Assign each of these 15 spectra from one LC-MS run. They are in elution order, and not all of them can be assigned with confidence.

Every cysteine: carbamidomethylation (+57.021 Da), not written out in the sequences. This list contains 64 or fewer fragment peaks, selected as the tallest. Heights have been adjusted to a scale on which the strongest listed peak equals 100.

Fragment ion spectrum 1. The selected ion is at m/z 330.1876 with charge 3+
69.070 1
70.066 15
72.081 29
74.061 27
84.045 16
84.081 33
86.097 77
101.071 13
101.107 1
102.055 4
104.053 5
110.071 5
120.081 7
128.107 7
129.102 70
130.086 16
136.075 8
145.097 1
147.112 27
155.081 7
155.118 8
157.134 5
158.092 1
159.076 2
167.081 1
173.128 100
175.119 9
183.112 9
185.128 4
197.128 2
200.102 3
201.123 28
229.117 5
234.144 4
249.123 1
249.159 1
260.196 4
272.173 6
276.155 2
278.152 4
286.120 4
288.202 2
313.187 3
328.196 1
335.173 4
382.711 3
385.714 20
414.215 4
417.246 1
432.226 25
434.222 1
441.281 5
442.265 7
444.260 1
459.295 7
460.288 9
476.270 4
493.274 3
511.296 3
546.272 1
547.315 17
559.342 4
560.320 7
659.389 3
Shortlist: {"TVEVKPGMK": "99%"}
Precursor mass error: -1.3 ppm
Matched intensity: 65%
Marked peaks:
70.07: imm P
72.08: imm V
74.06: y1++
84.05: imm E-H2O
84.08: imm K-NH3
101.11: imm K
102.06: imm E
104.05: imm M
129.10: y1-H2O+
130.09: y1-NH3+
147.11: y1+
155.08: PG internal
173.13: a2+
183.11: b2-H2O+
201.12: b2+
229.12: VE internal
278.15: y2+
286.12: PGM internal
335.17: y3+
385.71: y7-H2O++
414.22: y4-H2O+
432.23: y4+
560.32: y5+
659.39: y6+

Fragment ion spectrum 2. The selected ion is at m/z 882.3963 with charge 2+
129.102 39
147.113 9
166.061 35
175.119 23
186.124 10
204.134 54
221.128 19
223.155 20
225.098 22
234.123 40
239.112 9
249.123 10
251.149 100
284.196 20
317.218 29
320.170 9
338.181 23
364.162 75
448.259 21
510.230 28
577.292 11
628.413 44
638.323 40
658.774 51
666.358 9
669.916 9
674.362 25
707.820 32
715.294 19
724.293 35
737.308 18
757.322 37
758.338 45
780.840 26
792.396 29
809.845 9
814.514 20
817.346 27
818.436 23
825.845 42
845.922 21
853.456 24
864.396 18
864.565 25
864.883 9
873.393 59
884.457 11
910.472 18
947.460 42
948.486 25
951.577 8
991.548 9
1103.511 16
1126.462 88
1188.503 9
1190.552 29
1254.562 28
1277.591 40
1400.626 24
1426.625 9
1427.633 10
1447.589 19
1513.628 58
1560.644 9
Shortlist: {"IHSGDKPYECNVCGK": "99%"}
Precursor mass error: +0.8 ppm
Matched intensity: 49%
Protein's organism: Homo sapiens
Marked peaks:
129.10: y1-H2O+
147.11: y1+
186.12: y2-H2O+
204.13: y2+
223.16: a2+
225.10: HS internal
251.15: b2+
320.17: b3-H2O+
338.18: b3+
364.16: y3+
510.23: b5+
638.32: b6+
737.31: y6+
757.32: y13++
780.84: b13++
817.35: y14-NH3++
825.85: y14++
873.39: precursor-H2O++
1126.46: y9+
1254.56: y10+
1400.63: b12+
1426.63: y12+
1427.63: y12+ M+1
1513.63: y13+
1560.64: b13+

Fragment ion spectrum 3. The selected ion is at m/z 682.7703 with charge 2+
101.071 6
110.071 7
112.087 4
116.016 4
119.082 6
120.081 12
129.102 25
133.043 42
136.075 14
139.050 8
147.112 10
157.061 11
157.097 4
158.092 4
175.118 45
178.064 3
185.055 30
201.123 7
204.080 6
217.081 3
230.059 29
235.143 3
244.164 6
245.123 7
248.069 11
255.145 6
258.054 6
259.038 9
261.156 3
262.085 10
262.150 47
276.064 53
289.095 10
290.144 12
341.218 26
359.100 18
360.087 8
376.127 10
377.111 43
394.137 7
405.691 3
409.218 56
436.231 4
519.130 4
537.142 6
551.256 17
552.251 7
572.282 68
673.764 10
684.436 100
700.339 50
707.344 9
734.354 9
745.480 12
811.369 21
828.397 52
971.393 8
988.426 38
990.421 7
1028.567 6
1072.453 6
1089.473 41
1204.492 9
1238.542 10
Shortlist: {"CDTCQQYFSR": "99%"}
Precursor mass error: -1.8 ppm
Matched intensity: 62%
Protein's organism: Homo sapiens
Marked peaks:
101.07: imm Q
112.09: imm R-NH3
120.08: imm F
133.04: a1+
136.08: imm Y
158.09: y1-NH3+
175.12: y1+
217.08: DT internal
245.12: y2-NH3+
248.07: a2+
258.05: b2-H2O+
262.09: TC internal
262.15: y2+
276.06: b2+
289.10: CQ internal
359.10: b3-H2O+
377.11: b3+
409.22: y3+
519.13: b4-H2O+
537.14: b4+
572.28: y4+
673.76: precursor-H2O++
700.34: y5+
811.37: y6-NH3+
828.40: y6+
971.39: y7-NH3+
988.43: y7+
1072.45: y8-NH3+
1089.47: y8+
1204.49: y9+

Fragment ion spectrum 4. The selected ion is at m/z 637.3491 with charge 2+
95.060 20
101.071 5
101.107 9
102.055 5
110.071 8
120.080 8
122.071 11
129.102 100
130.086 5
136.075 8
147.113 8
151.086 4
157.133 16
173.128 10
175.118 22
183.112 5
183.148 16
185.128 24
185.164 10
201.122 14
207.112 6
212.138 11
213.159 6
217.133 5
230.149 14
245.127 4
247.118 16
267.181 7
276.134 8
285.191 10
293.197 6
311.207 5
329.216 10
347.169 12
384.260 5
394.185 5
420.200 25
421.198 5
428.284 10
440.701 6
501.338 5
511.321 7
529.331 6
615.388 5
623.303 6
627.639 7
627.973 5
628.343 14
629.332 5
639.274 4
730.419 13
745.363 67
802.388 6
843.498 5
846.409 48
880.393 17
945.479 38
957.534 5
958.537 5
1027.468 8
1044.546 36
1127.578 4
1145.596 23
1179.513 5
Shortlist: {"KTVVTPLDMNR": "99%"}
Precursor mass error: -1.9 ppm
Matched intensity: 46%
Protein's organism: Homo sapiens
Marked peaks:
101.11: a1+
173.13: TV-CO internal
175.12: y1+
183.11: TV-H2O internal
201.12: TV internal
212.14: b2-H2O+
230.15: b2+
311.21: b3-H2O+
329.22: b3+
420.20: y3+
428.28: b4+
501.34: a5+
511.32: b5-H2O+
529.33: b5+
628.34: precursor-H2O++
745.36: y6+
846.41: y7+
945.48: y8+
1044.55: y9+
1127.58: y10-H2O+
1145.60: y10+

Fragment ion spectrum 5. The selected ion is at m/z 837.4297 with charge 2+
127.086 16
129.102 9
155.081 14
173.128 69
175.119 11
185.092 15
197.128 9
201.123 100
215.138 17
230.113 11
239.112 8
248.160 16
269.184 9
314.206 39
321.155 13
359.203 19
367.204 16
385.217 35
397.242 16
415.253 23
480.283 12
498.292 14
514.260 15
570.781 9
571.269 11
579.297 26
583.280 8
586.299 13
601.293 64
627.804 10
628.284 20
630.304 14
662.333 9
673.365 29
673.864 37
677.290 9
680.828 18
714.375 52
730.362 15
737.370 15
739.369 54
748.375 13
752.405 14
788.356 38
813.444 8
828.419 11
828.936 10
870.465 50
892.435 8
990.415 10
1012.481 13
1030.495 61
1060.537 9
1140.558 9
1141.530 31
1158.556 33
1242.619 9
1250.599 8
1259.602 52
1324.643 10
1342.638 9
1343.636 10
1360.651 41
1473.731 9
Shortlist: {"SLLTTQCGVISEHTK": "99%"}
Precursor mass error: -0.3 ppm
Matched intensity: 66%
Protein's organism: Homo sapiens
Marked peaks:
129.10: y1-H2O+
173.13: a2+
197.13: LT-H2O internal
201.12: b2+
215.14: LT internal
230.11: TQ internal
239.11: HT internal
248.16: y2+
314.21: b3+
367.20: y3-H2O+
385.22: y3+
397.24: b4-H2O+
415.25: b4+
498.29: b5-H2O+
514.26: y4+
571.27: y10-NH3++
583.28: y5-H2O+
601.29: y5+
630.30: y11++
680.83: y12++
714.38: y6+
737.37: y13++
813.44: y7+
828.42: precursor-H2O++
870.47: y8+
1012.48: y9-H2O+
1030.50: y9+
1141.53: y10-NH3+
1158.56: y10+
1259.60: y11+
1342.64: y12-H2O+
1343.64: y12-H2O+ M+1
1360.65: y12+
1473.73: y13+

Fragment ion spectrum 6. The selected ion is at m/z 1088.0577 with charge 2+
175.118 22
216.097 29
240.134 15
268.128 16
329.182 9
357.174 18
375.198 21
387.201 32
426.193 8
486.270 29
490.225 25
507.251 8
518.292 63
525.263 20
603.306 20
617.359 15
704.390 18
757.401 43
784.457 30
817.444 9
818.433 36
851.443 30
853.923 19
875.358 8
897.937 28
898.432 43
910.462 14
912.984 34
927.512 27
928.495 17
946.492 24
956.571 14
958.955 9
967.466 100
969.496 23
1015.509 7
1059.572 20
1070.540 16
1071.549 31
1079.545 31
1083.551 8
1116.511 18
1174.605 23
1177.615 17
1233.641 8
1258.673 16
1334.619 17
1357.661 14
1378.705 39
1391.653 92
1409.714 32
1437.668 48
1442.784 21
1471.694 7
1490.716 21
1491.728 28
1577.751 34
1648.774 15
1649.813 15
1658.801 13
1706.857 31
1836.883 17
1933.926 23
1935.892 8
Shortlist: {"KLPTSASVGCDIQNSVGSNIK": "99%"}
Precursor mass error: +0.3 ppm
Matched intensity: 44%
Protein's organism: Homo sapiens
Marked peaks:
357.17: DIQ internal
518.29: y5+
617.36: y6+
704.39: y7+
784.46: b8+
818.43: y8+
928.50: y9-H2O+
946.49: y9+
958.96: y19-NH3++
967.47: y19++
1015.51: y20-NH3++
1059.57: y10+
1079.55: precursor-NH3++
1174.61: y11+
1334.62: y12+
1357.66: b13+
1391.65: y13+
1471.69: b14+
1490.72: y14+
1491.73: y14+ M+1
1577.75: y15+
1648.77: y16+
1836.88: y18+
1933.93: y19+

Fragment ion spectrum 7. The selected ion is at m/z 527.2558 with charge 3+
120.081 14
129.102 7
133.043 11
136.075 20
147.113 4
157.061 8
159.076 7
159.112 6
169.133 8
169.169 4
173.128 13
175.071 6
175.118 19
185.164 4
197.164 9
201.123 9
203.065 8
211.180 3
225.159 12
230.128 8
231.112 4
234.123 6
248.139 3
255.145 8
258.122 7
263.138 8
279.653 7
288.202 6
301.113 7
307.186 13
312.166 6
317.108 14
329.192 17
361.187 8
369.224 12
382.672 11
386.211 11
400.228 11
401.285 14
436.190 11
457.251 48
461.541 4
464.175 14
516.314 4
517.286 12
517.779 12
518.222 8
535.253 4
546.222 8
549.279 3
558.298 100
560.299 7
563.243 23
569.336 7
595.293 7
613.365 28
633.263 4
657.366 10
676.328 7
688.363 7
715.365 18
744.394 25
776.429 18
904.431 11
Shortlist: {"SDNFVICSVTGAGPR": "99%"}
Precursor mass error: -0.3 ppm
Matched intensity: 54%
Protein's organism: Homo sapiens
Marked peaks:
120.08: imm F
133.04: imm C(cam)
159.08: TG internal
173.13: VT-CO internal
175.07: a2+
175.12: y1+
201.12: VT internal
203.07: b2+
255.15: y2-NH3+
279.65: y6++
312.17: y3-NH3+
317.11: b3+
329.19: y3+
361.19: NFV internal
400.23: y4+
457.25: y5+
464.18: b4+
535.25: a5+
546.22: b5-NH3+
558.30: y6+
563.24: b5+
657.37: y7+
676.33: b6+
744.39: y8+
904.43: y9+

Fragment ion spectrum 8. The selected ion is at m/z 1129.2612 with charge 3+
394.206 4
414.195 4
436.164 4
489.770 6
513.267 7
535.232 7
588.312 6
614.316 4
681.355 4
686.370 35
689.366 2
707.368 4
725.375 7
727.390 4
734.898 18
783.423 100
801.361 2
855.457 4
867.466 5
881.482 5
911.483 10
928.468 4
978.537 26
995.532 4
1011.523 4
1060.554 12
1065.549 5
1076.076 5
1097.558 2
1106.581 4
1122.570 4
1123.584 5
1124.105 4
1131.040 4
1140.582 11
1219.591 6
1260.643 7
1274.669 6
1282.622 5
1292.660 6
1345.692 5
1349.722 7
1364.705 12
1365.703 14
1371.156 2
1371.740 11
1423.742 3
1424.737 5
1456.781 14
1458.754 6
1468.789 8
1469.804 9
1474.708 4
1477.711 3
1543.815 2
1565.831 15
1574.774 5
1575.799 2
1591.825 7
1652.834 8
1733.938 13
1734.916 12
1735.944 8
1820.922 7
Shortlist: {"(ac)-TQPPTTVSTGKPTSQVPAPPPPAQPPPAAVEAAR": "80%", "TQPPTTVSTGK(ac)PTSQVPAPPPPAQPPPAAVEAAR": "10%"}
Protein's organism: Homo sapiens
Marked peaks for the first candidate:
394.21: PPAQ internal
414.20: PTSQ internal
489.77: y10++
513.27: PTSQV internal
588.31: PPPPAQ internal
686.37: y14++
734.90: y15++
783.42: y16++
867.47: y18++
881.48: y9+
978.54: y10+
1106.58: y11+
1122.57: b11-H2O+
1123.58: y23++
1140.58: b11+
1274.67: y13+
1292.66: b26-H2O++
1371.74: y14+
1468.79: y15+
1469.80: y15+ M+1
1565.83: y16+
1652.83: b16+
1733.94: y18+
1820.92: b18+

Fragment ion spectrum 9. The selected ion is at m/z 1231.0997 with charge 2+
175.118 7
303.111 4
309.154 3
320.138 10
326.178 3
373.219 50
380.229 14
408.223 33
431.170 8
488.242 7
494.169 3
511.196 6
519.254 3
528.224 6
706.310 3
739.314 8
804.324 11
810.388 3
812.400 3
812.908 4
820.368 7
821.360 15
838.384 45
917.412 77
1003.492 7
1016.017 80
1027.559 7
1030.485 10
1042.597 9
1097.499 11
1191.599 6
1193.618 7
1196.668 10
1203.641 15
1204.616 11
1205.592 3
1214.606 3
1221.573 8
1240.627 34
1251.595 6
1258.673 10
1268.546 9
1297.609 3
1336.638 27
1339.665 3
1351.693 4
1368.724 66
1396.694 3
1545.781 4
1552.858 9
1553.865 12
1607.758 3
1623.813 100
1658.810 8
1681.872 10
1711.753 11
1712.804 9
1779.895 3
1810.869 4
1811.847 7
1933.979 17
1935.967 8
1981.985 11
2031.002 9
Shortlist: {"MGNQPPGGVPGTQPLLPNSMDPTR": "99%"}
Precursor mass error: -1.7 ppm
Matched intensity: 61%
Protein's organism: Homo sapiens
Marked peaks:
175.12: y1+
303.11: b3+
309.15: PPGG internal
373.22: y3+
408.22: PPGGV internal
431.17: b4+
488.24: y4+
511.20: b5-NH3+
528.22: b5+
706.31: y6+
739.31: b8+
810.39: a9+
812.40: y15++
812.91: y15++ M+1
820.37: y7+
821.36: b9-NH3+
838.38: b9+
917.41: y8+
1016.02: y20++
1030.49: y9+
1221.57: b13+
1240.63: y11+
1623.81: y15+
1779.90: y17+
1933.98: y19+
2031.00: y20+

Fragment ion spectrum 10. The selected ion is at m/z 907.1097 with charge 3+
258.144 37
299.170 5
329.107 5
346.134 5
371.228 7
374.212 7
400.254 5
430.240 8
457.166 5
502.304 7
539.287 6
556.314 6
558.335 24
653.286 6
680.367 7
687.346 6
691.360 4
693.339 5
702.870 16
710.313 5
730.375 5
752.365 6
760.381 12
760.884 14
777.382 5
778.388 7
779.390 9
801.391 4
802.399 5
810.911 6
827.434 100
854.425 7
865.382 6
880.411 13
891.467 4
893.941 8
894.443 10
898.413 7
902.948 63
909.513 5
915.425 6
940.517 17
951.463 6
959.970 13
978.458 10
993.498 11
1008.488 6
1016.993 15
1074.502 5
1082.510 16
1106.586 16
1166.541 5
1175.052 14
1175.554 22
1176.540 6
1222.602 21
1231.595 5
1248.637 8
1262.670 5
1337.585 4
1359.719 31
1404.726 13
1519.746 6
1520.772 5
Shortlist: {"SGLLGQMNNPSTN(deam)GVNGHLPGDALAAGR": "99%"}
Precursor mass error: -2.6 ppm
Matched intensity: 71%
Protein's organism: Homo sapiens
Marked peaks:
258.14: b3+
299.17: LGQ internal
371.23: b4+
374.21: y4+
539.29: y11++
556.31: b6+
558.34: y6+
687.35: b7+
702.87: y15++
730.38: y8+
760.38: y16++
760.88: y16++ M+1
801.39: b8+
802.40: y17-NH3++
810.91: y17++
827.43: y9+
854.43: y18++
893.94: y19-H2O++
894.44: y19-NH3++
898.41: b9-NH3+
902.95: y19++
915.43: b9+
940.52: y10+
951.46: y20-NH3++
959.97: y20++
1008.49: y21-NH3++
1016.99: y21++
1082.51: y22++
1166.54: y24-NH3++
1175.05: y24++
1175.55: y24++ M+1
1222.60: y25-H2O++
1231.60: y25++
1248.64: y13+
1404.73: y15+
1519.75: y16+

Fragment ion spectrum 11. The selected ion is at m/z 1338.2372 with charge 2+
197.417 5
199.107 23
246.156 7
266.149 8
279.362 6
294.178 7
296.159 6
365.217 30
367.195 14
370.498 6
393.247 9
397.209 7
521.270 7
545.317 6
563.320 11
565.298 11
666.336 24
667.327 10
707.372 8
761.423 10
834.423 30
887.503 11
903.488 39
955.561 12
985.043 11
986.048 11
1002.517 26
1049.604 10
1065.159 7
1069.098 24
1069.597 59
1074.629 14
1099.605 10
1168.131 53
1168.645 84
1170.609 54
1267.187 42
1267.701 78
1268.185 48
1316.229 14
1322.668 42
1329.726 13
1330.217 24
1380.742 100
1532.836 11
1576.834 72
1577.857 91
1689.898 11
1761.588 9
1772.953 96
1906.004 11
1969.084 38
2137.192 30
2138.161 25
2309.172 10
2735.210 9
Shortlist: {"AAPTPTPAPVPVPVPLPAPAPAPHGEAR": "90%"}
Precursor mass error: +0.1 ppm
Matched intensity: 61%
Protein's organism: Homo sapiens
Marked peaks:
199.11: PT internal
246.16: y2+
266.15: PAP internal
296.16: PTP internal
365.22: PAPV internal
367.20: APTP internal
393.25: PVPV internal
397.21: PTPT internal
521.27: b6-H2O+
563.32: PTPAPV internal
565.30: PTPTPA internal
666.34: y6+
707.37: b8+
834.42: y8+
903.49: b10+
985.04: y20++
1002.52: y10+
1069.10: y22++
1069.60: y22++ M+1
1099.61: b12+
1168.13: y24++
1170.61: y12+
1267.19: y26++
1329.73: precursor-NH3++
1330.22: precursor-NH3++ M+1
1380.74: y14+
1576.83: y16+
1772.95: y18+
1969.08: y20+
2137.19: y22+

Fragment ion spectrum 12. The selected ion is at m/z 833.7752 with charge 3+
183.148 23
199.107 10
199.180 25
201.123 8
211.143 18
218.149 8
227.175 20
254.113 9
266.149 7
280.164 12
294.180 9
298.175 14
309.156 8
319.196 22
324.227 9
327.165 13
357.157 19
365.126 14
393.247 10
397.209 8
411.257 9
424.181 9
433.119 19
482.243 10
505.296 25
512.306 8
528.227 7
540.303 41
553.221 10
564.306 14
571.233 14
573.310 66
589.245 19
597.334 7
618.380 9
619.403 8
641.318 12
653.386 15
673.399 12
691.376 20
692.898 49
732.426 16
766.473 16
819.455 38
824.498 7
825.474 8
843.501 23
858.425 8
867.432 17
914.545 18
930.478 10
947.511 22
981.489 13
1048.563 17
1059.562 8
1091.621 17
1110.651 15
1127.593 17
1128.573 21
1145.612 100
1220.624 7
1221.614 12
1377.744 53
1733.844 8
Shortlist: {"ILPISLEPSSSTEPTQSNLSVTAK": "98%"}
Precursor mass error: -3.1 ppm
Matched intensity: 57%
Protein's organism: Homo sapiens
Marked peaks:
183.15: LP-CO internal
199.11: PT internal
199.18: a2+
201.12: y2-NH3+
211.14: LP internal
218.15: y2+
227.18: b2+
280.16: PIS-H2O internal
298.18: PIS internal
309.16: PTQ-H2O internal
319.20: y3+
324.23: b3+
327.17: PTQ internal
411.26: LPIS internal
505.30: y5+
540.30: PISLE internal
564.31: y11-H2O++
573.31: y11++
589.25: PSSSTE internal
618.38: y6+
732.43: y7+
766.47: b7+
819.46: y8+
858.43: y17-H2O++
867.43: y17++
930.48: y9-NH3+
947.51: y9+
1048.56: y10+
1127.59: y11-H2O+
1145.61: y11+
1733.84: y17+

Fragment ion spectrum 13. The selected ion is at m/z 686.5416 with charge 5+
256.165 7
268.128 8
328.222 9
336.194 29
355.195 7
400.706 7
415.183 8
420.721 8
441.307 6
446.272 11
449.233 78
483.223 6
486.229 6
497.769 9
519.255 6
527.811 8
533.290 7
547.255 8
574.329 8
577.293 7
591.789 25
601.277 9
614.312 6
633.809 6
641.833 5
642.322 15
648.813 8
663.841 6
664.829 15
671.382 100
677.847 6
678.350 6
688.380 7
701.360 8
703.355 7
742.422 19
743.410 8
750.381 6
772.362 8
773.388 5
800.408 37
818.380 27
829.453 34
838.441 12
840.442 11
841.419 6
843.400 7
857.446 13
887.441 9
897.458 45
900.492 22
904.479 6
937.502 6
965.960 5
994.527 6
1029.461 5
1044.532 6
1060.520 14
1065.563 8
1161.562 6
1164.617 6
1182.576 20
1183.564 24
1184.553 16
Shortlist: {"VLSSCPQAGEATLLAPSTEAGGGLTCASAPQGTLR": "90%"}
Precursor mass error: +0.1 ppm
Matched intensity: 35%
Protein's organism: Homo sapiens
Marked peaks:
328.22: TLL internal
336.19: y6++
415.18: PSTE internal
446.27: y4+
483.22: PQAGE internal
519.26: a5+
547.26: b5+
574.33: y5+
671.38: y6+
742.42: y7+
772.36: b7+
829.45: y8+
843.40: b8+
900.49: y9+
965.96: y20++
1029.46: b10+
1060.52: y10+
1161.56: y11+

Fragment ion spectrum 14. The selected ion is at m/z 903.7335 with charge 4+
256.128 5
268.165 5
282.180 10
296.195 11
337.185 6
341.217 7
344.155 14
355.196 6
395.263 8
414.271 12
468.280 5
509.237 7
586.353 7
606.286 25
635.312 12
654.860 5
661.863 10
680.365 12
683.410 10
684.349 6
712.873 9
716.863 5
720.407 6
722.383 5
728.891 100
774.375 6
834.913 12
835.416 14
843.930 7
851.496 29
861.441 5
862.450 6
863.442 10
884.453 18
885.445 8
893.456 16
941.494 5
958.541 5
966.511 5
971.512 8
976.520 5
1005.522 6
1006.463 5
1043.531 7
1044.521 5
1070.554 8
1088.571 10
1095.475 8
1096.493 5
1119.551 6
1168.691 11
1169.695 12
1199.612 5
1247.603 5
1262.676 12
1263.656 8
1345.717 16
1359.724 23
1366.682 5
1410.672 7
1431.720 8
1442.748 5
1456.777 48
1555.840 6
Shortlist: {"SQQPLSAEGPHLSVPASVIVSAPPPAQDPAPATPVAK": "90%"}
Precursor mass error: +1.5 ppm
Matched intensity: 58%
Protein's organism: Homo sapiens
Marked peaks:
256.13: PAS internal
268.17: VPA internal
337.19: PAPA internal
344.16: b3+
355.20: SVPA internal
414.27: y4+
468.28: PASVI internal
509.24: PPAQD internal
586.35: y6+
606.29: PPPAQD internal
680.37: y14++
683.41: y7+
728.89: y15++
834.91: b17-H2O++
835.42: b17-NH3++
843.93: b17++
851.50: y9+
884.45: b18-H2O++
893.46: b18++
941.49: b19-NH3++
1262.68: y13+
1359.72: y14+
1431.72: b14+
1456.78: y15+

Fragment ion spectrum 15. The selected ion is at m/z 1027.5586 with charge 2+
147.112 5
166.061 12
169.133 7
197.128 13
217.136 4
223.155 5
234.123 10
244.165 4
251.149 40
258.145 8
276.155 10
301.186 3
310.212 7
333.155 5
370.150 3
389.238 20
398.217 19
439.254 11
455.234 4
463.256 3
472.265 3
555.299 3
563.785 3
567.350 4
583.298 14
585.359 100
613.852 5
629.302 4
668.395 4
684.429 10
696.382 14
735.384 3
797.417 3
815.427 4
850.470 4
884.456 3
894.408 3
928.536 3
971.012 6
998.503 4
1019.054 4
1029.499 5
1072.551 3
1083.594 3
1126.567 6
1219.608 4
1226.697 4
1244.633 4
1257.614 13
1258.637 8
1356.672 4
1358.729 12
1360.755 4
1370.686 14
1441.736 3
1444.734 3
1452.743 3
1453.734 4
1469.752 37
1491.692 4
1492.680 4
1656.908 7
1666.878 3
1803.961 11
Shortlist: {"IHFGQITSNQMLVPVIEK": "99%"}
Precursor mass error: -0.2 ppm
Matched intensity: 77%
Protein's organism: Homo sapiens
Marked peaks:
147.11: y1+
169.13: VP-CO internal
197.13: VP internal
223.16: a2+
251.15: b2+
258.15: y2-H2O+
276.16: y2+
310.21: LVP internal
333.16: FGQ internal
389.24: y3+
398.22: b3+
439.25: PVIE internal
455.23: b4+
555.30: a5+
563.79: b10++
567.35: y5-H2O+
583.30: b5+
585.36: y5+
629.30: b11++
684.43: y6+
696.38: b6+
735.38: b13++
884.46: b8+
971.01: y17++
998.50: b9+
1019.05: precursor-NH3++
1126.57: b10+
1257.61: b11+
1358.73: y12+
1370.69: b12+
1452.74: b13-NH3+
1469.75: b13+
1656.91: y15+
1803.96: y16+

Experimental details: Taxonomy: Homo sapiens. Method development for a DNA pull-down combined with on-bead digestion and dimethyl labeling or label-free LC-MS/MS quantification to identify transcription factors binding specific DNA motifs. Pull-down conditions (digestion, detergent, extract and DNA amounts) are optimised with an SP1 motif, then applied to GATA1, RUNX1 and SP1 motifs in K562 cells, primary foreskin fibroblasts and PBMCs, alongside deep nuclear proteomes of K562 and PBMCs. Experimental condition: strain: K562; treatment: none (nuclear proteome); extract: nuclear extract, FASP digest; method: label-free, SAX fractionation; fraction: SAX pH 11. The peptides result from digestion with trypsin. For these spectra the fragmentation method was HCD.